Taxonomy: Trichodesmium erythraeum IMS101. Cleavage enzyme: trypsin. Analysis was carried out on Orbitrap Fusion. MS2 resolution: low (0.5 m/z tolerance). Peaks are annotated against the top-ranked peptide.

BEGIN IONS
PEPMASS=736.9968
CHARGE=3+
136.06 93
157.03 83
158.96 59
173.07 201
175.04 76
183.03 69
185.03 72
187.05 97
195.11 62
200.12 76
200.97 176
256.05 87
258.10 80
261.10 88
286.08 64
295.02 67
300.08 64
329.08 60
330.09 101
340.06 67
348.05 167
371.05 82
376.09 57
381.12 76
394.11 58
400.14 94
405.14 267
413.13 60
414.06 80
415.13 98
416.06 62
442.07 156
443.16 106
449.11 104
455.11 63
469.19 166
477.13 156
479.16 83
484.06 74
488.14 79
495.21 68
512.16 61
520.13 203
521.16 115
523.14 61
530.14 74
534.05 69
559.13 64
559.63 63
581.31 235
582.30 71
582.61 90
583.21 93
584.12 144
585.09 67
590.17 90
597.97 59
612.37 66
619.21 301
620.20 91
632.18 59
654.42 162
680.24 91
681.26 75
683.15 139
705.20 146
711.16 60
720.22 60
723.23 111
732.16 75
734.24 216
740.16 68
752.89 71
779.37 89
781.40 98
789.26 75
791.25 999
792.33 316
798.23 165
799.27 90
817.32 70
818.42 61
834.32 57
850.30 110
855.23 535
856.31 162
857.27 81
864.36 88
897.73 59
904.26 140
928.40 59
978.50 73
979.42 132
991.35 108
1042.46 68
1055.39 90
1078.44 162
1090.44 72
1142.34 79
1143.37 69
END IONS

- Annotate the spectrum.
  175.04 (y1), 469.19 (y3), 584.12 (y4), 683.15 (y5), 798.23 (y6), 855.23 (y7), 1055.39 (y9), 1142.34 (y10), 200.97 (b2), 348.05 (b3), 495.21 (b4), 723.23 (b6), 157.03 (y1-H2O), 183.03 (b2-H2O), 330.09 (b3-H2O), 477.13 (b4-H2O), 590.17 (b5-H2O), 705.20 (b6-H2O), 173.07 (a2), 585.09 (y4 13C), 799.27 (y6 13C), 856.31 (y7 13C), 1143.37 (y10 13C)

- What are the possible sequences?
  EAFFLDADSASSLGDVDFM[+15.9949]R, probability 99%

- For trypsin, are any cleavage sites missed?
  No.

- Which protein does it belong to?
  Uncharacterized protein (Tery_4773, Q10VJ8), residues 19 to 38.